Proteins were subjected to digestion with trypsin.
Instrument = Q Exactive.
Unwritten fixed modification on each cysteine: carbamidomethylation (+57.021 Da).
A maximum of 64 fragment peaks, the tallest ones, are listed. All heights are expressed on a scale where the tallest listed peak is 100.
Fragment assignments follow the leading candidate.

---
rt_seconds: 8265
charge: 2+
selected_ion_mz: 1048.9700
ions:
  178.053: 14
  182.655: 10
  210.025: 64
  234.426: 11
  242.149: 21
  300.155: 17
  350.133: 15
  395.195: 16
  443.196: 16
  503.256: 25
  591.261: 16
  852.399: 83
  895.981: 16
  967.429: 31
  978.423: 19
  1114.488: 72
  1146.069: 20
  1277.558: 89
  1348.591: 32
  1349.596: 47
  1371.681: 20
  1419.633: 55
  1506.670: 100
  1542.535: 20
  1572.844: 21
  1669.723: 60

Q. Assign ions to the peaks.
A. y5 at 503.26, y7 +WY at 852.40, y8 +D at 967.43, y9 +F at 1114.49, y10 +Y at 1277.56, y11 +A at 1348.59, y12 +A at 1419.63, y13 +S at 1506.67, y14 +Y at 1669.72, b3 +GEI at 300.16, int. IQ at 242.15, y11 M+1 at 1349.60

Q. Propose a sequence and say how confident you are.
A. GEIQYSAAYFDWYAGEAR (99%)

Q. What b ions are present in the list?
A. b3.

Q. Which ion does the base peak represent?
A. m/z 1506.670 is labelled y13, which refers to the last 13 residues (SAAYFDWYAGEAR), charge 1+.